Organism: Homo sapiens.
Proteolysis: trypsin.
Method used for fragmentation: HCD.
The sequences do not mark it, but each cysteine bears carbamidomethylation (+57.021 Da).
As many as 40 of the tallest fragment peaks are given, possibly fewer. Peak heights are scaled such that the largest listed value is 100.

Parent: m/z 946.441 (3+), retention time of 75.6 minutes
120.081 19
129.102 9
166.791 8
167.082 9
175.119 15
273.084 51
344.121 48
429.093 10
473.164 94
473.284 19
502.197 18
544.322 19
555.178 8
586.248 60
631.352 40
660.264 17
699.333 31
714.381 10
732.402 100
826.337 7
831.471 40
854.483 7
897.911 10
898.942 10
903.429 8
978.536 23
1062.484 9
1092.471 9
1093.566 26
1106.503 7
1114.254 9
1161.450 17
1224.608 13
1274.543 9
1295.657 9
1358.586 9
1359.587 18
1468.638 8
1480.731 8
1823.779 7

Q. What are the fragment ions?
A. y7 732.402, b5 473.164, b6 586.248, b3 273.084, b4 344.121, y8 831.471, y6 631.352, b7 699.333, y10 1093.566, y9 978.536, y5 544.322, y4 473.284, imm. F 120.081, int. PSAMD 502.197, y1 175.119, y11 1224.608, b12 1358.586

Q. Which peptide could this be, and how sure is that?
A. (carb)-GDGAELIWDKDDPSAMDFVTSAANLR
Conf.: almost certain

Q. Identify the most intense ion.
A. The ion y7 accounts for m/z 732.402: the last 7 residues (TSAANLR), charge 1+.

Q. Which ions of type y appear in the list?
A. y1, y4, y5, y6, y7, y8, y9, y10 and y11.

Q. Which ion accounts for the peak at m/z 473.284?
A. The m/z 473.284 peak is y4, meaning the last 4 residues (ANLR), charge 1+.

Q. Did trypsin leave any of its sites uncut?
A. 1, on the C-terminal side of K10.